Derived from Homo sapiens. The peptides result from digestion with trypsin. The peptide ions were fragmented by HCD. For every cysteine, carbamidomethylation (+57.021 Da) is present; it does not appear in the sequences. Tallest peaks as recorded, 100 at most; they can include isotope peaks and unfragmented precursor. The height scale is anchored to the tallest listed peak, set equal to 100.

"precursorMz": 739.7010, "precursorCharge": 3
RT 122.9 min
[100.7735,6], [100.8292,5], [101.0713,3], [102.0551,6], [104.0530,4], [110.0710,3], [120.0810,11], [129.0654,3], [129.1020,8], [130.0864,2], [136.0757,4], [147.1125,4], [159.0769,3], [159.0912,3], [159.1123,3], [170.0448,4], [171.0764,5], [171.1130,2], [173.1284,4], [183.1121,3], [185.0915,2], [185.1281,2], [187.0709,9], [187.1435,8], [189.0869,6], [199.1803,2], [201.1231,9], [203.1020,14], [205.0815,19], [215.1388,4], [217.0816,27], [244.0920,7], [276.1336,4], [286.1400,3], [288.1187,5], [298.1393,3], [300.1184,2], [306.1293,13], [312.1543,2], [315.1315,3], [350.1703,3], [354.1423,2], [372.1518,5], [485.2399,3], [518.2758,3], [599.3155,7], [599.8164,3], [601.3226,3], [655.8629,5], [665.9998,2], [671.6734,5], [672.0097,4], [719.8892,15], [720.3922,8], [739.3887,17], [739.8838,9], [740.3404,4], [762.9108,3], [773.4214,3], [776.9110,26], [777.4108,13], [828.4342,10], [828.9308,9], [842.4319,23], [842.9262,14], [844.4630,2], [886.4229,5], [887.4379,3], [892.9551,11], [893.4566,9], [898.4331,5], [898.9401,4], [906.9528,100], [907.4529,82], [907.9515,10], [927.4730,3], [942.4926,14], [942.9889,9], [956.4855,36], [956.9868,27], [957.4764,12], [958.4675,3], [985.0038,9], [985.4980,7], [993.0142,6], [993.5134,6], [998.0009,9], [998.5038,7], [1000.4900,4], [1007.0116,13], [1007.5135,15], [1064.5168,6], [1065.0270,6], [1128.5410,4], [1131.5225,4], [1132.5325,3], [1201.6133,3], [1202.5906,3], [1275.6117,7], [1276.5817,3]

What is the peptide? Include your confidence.
1) AAARDVTLENRLQNMEVTDA	confident, 99%

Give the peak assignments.
y2	205.0815
y3	306.1293
b5	485.2399
b11 2+	599.3155
b12 2+	655.8629
b13 2+	719.8892
b14 2+	776.9110
b15 2+	842.4319
b16 2+	906.9528
b17 2+	956.4855
b18 2+	1007.0116
b19 2+	1064.5168
y2-H2O	187.0709
y3-H2O	288.1187
b16-NH3 2+	898.4331
b18-H2O 2+	998.0009
internal VT-CO	173.1284
internal VT-H2O	183.1121
internal TL-CO	187.1435
internal TD-CO	189.0869
internal VT	201.1231
internal TL	215.1388
internal TD	217.0816
internal EN	244.0920
Q immonium	101.0713
E immonium	102.0551
M immonium	104.0530
b11 2+ M+1	599.8164
b13 2+ M+1	720.3922
b14 2+ M+1	777.4108
b15 2+ M+1	842.9262
b16-NH3 2+ M+1	898.9401
b16 2+ M+1	907.4529
b16 2+ M+2	907.9515
b17 2+ M+1	956.9868
b18-H2O 2+ M+1	998.5038
b18 2+ M+1	1007.5135
b19 2+ M+1	1065.0270

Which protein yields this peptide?
Serine--tRNA ligase, cytoplasmic (SARS1, P49591), residues 495 to 514.

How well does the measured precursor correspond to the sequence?
The calculated m/z comes out at 739.7025, for an error of -2.0 ppm.